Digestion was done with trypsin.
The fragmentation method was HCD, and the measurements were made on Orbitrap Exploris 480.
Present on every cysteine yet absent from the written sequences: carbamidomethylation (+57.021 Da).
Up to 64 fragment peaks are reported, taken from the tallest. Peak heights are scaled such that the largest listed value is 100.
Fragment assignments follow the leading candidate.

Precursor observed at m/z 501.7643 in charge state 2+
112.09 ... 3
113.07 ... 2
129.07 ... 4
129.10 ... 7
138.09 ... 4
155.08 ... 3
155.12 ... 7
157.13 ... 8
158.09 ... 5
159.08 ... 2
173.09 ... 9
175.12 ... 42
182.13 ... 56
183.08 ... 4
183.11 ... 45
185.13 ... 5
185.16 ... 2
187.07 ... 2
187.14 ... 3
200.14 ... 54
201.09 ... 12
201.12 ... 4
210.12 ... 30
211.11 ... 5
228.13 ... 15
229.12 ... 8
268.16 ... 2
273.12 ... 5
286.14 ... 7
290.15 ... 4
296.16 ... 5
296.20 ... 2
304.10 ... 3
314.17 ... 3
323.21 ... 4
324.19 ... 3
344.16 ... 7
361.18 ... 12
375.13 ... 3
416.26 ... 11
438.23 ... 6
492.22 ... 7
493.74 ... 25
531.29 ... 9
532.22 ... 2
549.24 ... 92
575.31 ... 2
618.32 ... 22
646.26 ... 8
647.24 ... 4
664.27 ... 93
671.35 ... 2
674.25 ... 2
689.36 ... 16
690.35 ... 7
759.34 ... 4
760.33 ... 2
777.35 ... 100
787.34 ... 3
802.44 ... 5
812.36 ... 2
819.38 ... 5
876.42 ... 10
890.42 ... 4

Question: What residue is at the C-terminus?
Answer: Arginine, i.e. R.

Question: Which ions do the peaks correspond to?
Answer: 175.12 is y(1) +R, 416.26 is y(4) +GLA, 531.29 is y(5) +N(deam), 618.32 is y(6) +S, 689.36 is y(7) +A, 802.44 is y(8) +L, 201.09 is b(2) +EA, 314.17 is b(3) +L, 158.09 is y(1)-NH3, 671.35 is y(7)-H2O, 183.08 is b(2)-H2O, 296.16 is b(3)-H2O, 173.09 is a(2), 112.09 is imm R-NH3

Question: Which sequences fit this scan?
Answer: EALASN(deam)GLAR
Confidence in the match: confident, 99%

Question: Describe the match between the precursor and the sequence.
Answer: That is an error of -0.1 ppm, since the calculated m/z is 501.7644.

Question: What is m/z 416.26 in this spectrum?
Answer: The signal at m/z 416.26 is annotated y(4): the last 4 residues (GLAR), charge 1+.